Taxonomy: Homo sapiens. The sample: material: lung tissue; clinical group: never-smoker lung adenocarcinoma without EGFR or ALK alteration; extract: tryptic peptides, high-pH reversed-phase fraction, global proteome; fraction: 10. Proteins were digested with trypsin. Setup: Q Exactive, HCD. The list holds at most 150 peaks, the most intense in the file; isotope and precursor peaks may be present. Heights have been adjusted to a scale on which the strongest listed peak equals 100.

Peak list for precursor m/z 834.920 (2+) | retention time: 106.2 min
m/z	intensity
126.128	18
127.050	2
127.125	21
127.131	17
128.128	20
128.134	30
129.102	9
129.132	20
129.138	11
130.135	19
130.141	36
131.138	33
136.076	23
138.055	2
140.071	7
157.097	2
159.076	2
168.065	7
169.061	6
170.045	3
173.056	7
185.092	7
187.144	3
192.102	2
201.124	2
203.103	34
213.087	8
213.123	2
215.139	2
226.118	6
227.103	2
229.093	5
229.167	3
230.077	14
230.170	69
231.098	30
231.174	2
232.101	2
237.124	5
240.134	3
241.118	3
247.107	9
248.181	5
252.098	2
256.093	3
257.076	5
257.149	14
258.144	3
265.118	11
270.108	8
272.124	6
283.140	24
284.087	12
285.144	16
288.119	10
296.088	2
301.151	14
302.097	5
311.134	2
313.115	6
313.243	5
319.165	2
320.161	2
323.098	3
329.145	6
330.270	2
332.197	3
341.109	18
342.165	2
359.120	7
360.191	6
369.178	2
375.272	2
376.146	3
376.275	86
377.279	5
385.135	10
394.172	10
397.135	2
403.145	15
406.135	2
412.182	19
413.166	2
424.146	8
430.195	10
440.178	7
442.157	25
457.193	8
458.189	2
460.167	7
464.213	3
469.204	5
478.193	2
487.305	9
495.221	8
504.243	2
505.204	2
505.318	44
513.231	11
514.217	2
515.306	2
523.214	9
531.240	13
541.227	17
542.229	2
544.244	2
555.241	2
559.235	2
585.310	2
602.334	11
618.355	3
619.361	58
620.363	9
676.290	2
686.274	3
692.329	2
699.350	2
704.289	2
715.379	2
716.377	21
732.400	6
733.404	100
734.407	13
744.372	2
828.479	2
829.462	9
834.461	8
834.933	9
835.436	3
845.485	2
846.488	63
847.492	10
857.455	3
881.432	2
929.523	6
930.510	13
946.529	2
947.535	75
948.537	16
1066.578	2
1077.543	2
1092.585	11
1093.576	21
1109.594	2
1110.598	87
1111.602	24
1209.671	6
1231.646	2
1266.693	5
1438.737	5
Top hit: TEGDGVYTLNNEK(tmt)
ID confidence: near certain, 99%
Mods: a TMT 6/10/11-plex tag on K13
Calculated monoisotopic mass: 1667.8205 Da
Bonds covered: 11 of 12
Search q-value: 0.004
From protein: Haptoglobin (HP, P00738)
Location: 119-131
Protein's organism: Homo sapiens
Measured neutral mass: 1667.825 Da
Order not shown by the fragments: T1-E2
What each peak is: 733.40 y4+, 1110.60 y7+, 376.28 y1+, 947.54 y6+, 230.17 tag ion, 846.49 y5+, 619.36 y3+, 505.32 y2+, 130.14 tag reporter, 203.10 a2+, 131.14 tag reporter, 128.13 tag reporter, 231.10 b2+, 442.16 b5-H2O+, 1111.60 y7+ M+1, 136.08 imm(Y), 127.13 tag reporter, 716.38 y4-NH3+, 1093.58 y7-NH3+, 128.13 tag reporter, 129.13 tag reporter, 130.14 tag reporter, 126.13 tag reporter, 127.13 tag reporter, 541.23 b6-H2O+, 948.54 y6+ M+1, 403.15 b4+, 230.08 int GDG, 734.41 y4+ M+1, 930.51 y6-NH3+, 531.24 a6+, 284.09 int EGD-H2O, 265.12 int YT, 1092.59 y7-H2O+, 602.33 y3-NH3+, 129.14 tag reporter, 288.12 b3+, 385.14 b4-H2O+, 847.49 y5+ M+1, 487.31 y2-H2O+, 620.36 y3+ M+1, 247.11 int YT-H2O, 129.10 int GV-CO, 829.46 y5-NH3+, 213.09 b2-H2O+, 270.11 b3-H2O+, 359.12 int EGDG, 460.17 b5+, 173.06 int GD, 329.15 int GDGV, 929.52 y6-H2O+, 272.12 int DGV, 1209.67 y8+, 229.09 int NN, 1266.69 y9+, 302.10 int EGD, 1438.74 y11+, 377.28 y1+ M+1, 237.12 int YT-CO, 187.14 int TL-CO, 542.23 b6-H2O+ M+1, 559.24 b6+, 704.29 b7-H2O+, 320.16 int GVY, 215.14 int TL, 828.48 y5-H2O+, 231.17 tag ion M+1, 232.10 b2+ M+1, 157.10 int GV